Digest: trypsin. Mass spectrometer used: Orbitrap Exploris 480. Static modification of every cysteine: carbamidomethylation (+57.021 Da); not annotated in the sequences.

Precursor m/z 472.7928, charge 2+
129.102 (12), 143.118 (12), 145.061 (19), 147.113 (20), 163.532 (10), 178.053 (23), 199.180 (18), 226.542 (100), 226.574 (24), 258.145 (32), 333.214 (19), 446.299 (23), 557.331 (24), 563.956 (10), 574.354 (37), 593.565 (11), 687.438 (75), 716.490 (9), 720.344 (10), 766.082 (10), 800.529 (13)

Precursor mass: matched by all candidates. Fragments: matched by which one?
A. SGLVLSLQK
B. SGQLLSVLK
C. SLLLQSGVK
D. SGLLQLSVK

D, i.e. SGLLQLSVK. Count the b and y ions that match: 6 for A, 4 for B, 1 for C and 8 for D.

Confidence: 0.99
Peak assignments:
- 129.10: y1-H2O
- 145.06: b2
- 147.11: y1
- 258.15: b3
- 333.21: y3
- 446.30: y4
- 557.33: y5-NH3
- 574.35: y5
- 687.44: y6
- 800.53: y7